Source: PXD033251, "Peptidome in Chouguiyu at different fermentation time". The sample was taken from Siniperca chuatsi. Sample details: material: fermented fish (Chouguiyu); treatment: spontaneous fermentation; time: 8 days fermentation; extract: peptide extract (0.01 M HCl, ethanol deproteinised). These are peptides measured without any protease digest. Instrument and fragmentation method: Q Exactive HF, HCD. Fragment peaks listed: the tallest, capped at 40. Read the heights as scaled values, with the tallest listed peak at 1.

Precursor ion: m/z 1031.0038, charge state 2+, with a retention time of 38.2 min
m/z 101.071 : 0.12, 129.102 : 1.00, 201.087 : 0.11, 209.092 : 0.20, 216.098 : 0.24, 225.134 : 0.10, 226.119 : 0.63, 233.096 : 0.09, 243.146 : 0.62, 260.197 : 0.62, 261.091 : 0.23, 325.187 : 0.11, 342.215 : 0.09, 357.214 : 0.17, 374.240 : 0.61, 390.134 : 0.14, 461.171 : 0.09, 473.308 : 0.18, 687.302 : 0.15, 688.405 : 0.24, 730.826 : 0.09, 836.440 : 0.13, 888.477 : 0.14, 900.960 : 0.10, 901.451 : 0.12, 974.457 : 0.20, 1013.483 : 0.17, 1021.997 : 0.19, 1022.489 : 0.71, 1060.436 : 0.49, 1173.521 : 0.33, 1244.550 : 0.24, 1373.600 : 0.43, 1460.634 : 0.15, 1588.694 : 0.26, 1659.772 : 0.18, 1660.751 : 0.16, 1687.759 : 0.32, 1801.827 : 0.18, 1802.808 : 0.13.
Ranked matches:
1) MEEAQERADIAESQVNKL, probability 99%
Elemental formula: C84H141N25O33S; Calculated mass: 2059.9844 Da; Mass error: +4.2 ppm; Bonds covered: 11 of 17; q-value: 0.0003; Neutral mass: 2059.993 Da; Order taken from the database: M1-E2, Q5-D9, K17-L18
Annotated peaks: 1022.489 -> prec-NH3++ | 243.146 -> int NK | 260.197 -> y2 | 374.240 -> y3 | 1060.436 -> b9 | 1373.600 -> b12 | 1173.521 -> b10 | 1687.759 -> b15 | 1588.694 -> b14 | 216.098 -> int SQ | 1244.550 -> b11 | 688.405 -> y6 | 261.091 -> b2 | 1021.997 -> prec-H2O++ | 473.308 -> y4 | 1659.772 -> a15 | 357.214 -> y3-NH3 | 687.302 -> b12++ | 1460.634 -> b13 | 390.134 -> b3 | 888.477 -> y8 | 836.440 -> y15++ | 101.071 -> imm Q | 201.087 -> int EA | 900.960 -> y16++ | 730.826 -> b13++ | 233.096 -> a2 | 461.171 -> b4 | 342.215 -> int VNK